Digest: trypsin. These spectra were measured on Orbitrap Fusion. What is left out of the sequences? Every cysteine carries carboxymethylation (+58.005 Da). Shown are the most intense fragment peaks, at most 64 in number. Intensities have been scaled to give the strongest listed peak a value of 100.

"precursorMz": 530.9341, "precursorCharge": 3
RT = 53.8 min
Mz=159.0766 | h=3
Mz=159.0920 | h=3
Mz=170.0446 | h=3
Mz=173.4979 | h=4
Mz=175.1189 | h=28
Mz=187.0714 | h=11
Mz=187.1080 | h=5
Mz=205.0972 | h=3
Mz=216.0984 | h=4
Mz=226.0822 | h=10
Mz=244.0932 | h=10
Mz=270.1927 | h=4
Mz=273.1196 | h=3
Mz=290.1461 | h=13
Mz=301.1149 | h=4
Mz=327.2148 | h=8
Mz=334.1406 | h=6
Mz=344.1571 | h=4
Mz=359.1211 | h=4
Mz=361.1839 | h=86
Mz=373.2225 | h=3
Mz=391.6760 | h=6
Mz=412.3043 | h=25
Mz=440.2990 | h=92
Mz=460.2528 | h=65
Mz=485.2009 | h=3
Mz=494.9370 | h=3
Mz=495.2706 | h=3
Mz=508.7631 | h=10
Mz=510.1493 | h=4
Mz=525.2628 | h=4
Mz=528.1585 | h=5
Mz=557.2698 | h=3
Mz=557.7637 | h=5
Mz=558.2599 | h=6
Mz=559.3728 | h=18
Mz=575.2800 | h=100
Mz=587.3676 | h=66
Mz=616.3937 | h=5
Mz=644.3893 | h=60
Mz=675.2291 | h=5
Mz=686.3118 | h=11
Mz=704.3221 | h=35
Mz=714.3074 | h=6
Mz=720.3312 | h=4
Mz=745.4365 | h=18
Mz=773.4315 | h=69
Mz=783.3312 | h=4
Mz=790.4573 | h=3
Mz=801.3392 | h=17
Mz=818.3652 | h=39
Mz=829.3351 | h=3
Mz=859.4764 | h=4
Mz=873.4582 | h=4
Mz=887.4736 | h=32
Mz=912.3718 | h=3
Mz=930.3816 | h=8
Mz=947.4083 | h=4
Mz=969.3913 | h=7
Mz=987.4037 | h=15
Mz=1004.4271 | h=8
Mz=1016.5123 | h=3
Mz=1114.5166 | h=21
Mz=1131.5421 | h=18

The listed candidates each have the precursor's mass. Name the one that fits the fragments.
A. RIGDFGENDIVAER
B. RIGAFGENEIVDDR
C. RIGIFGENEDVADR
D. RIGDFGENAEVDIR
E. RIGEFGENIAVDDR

Which one? C, RIGIFGENEDVADR.

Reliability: 99%
Annotation:
y5 575.2800
b4 440.2990
y3 361.1839
b7 773.4315
b5 587.3676
y4 460.2528
b6 644.3893
y7 818.3652
y6 704.3221
b8 887.4736
y1 175.1189
a4 412.3043
b10-NH3 1114.5166
a7 745.4365
a5 559.3728
b10 1131.5421
y7-NH3 801.3392
y9-NH3 987.4037
y2 290.1461
int GE 187.0714
y6-H2O 686.3118
int EN 244.0932
int EN-H2O 226.0822
b9²⁺ 508.7631
y9 1004.4271
b3 327.2148
y8-NH3 930.3816
b10-NH3²⁺ iso1 558.2599
int FGE 334.1406
b10-NH3²⁺ 557.7637
a6 616.3937
b2 270.1927
int NED 359.1211
int GEN 301.1149
y3-NH3 344.1571
int EN-CO 216.0984
y8 947.4083
a8 859.4764
parent-NH3³⁺ 525.2628
y2-NH3 273.1196
int GE-CO 159.0766
int FG 205.0972
y5-H2O 557.2698
b9 1016.5123